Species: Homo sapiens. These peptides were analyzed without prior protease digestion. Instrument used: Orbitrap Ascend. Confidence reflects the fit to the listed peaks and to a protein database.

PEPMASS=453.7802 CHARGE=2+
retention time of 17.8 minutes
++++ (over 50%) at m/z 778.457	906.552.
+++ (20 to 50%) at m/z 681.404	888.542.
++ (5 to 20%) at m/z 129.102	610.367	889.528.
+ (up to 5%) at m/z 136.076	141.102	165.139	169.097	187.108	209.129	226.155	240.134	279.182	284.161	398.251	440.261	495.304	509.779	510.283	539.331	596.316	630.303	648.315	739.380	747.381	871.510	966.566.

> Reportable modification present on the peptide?
No modification to report.

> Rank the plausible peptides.
KPAAVRPPA
ID confidence: very high

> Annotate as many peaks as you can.
778.457 y8 | 906.552 parent | 681.404 y7 | 610.367 y6 | 495.304 int(PAAVR) | 539.331 y5 | 284.161 y3 | 187.108 y2 | 169.097 y2-H2O | 226.155 b2 | 440.261 y4 | 398.251 int(AAVR) | 240.134 int(PAA) | 279.182 b3-H2O | 209.129 b2-NH3

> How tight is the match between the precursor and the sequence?
From the calculated m/z, 453.7796, an error of +1.3 ppm follows.

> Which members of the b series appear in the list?
b2.

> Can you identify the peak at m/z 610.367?
m/z 610.367 is assigned as y6, that is, the last 6 residues (AVRPPA), charge 1+.

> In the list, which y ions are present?
y2, y3, y4, y5, y6, y7 and y8.